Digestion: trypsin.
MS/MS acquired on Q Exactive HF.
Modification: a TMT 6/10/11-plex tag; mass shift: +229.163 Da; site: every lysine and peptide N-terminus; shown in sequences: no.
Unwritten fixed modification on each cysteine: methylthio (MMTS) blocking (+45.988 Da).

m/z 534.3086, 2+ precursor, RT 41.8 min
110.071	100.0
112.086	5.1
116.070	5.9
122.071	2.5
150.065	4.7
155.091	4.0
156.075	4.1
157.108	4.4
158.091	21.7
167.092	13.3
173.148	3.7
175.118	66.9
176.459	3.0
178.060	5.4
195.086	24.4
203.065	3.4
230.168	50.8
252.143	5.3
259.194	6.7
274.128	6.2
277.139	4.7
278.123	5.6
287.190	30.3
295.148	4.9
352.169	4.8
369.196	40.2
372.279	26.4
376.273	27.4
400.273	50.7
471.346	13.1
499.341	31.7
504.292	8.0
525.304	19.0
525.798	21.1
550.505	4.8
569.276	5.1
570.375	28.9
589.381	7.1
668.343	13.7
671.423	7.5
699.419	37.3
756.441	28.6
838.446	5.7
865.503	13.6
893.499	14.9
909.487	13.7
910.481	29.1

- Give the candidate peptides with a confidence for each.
  GLVAEGHR (prob. 99%)

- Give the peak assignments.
  175.118 = y1 +R, 369.196 = y3 +GH, 569.276 = y5 +AE, 668.343 = y6 +V, 287.190 = b1 +G, 400.273 = b2 +L, 499.341 = b3 +V, 570.375 = b4 +A, 699.419 = b5 +E, 756.441 = b6 +G, 893.499 = b7 +H, 157.108 = y1-18, 158.091 = y1-17, 295.148 = y2-17, 352.169 = y3-17, 259.194 = a1, 372.279 = a2, 471.346 = a3, 671.423 = a5, 865.503 = a7, 525.304 = precursor-18^2+, 525.798 = precursor-17^2+, 167.092 = int. GH-28, 195.086 = int. GH, 110.071 = imm. H, 112.086 = imm. R-17, 230.168 = intact tag

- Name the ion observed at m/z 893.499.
  Ion: b7. m/z: 893.499. Corresponds to the first 7 residues (GLVAEGH), charge 1+.

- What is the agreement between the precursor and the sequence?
  Against the calculated m/z of 534.3116, the error is -5.6 ppm.

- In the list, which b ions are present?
  b1, b2, b3, b4, b5, b6 and b7.

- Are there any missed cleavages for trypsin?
  The peptide contains none.